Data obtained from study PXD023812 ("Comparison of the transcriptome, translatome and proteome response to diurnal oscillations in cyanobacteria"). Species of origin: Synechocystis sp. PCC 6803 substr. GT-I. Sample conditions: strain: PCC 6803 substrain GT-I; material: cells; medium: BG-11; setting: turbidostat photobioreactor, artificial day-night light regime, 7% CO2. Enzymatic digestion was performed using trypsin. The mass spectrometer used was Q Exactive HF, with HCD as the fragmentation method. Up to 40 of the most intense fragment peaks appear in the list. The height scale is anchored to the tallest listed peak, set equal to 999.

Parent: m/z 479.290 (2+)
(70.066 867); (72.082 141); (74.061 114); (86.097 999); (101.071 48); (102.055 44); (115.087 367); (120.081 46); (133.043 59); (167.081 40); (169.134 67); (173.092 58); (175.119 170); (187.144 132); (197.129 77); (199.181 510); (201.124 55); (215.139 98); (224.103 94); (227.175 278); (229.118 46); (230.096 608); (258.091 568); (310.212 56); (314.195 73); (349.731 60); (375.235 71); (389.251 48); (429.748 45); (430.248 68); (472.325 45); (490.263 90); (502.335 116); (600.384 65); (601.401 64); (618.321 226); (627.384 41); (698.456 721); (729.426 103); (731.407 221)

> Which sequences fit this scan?
1. LLIQDISR	secure, 99%

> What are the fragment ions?
y1 +R: 175.119
y3 +IS: 375.235
y4 +D: 490.263
y5 +Q: 618.321
y6 +I: 731.407
b2 +LL: 227.175
a2: 199.181
imm. L/I: 86.097
imm. Q: 101.071

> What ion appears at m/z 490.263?
The peak at m/z 490.263 is assigned to y4, which represents the last 4 residues (DISR), charge 1+.